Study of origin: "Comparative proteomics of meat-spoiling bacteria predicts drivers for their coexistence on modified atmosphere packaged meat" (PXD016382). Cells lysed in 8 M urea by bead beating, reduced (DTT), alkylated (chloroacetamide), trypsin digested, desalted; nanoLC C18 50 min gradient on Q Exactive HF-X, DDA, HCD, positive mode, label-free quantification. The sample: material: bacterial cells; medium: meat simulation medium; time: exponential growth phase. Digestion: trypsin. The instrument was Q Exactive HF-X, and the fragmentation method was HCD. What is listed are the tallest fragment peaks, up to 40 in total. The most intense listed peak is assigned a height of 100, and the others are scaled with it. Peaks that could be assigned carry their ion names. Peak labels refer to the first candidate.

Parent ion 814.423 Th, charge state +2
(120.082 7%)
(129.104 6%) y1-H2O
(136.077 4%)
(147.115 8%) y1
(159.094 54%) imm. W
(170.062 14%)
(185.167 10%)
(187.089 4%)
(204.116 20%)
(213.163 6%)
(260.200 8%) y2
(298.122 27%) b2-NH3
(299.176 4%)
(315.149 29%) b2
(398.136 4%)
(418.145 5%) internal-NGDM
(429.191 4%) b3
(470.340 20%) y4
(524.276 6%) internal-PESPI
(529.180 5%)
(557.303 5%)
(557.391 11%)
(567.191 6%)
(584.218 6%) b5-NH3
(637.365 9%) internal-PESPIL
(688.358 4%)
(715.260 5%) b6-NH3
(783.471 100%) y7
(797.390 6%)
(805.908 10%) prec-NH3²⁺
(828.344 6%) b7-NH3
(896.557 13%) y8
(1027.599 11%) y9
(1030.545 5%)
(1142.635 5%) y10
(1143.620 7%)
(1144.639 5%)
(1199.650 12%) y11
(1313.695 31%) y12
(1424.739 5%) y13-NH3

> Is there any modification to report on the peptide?
None to report.

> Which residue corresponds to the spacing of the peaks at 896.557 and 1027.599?
The two peaks differ by 131.042; this matches methionine (M), residue mass 131.040.

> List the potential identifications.
  WQNGDMIPESPILK (secure)

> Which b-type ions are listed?
b2 and b3.

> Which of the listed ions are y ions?
y1, y2, y4, y7, y8, y9, y10, y11 and y12.

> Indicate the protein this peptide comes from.
Endopeptidase (KII88_05415, A0AB35FZL7, Leuconostoc gelidum), residues 50 to 63 (other genes whose proteins hold it: 1).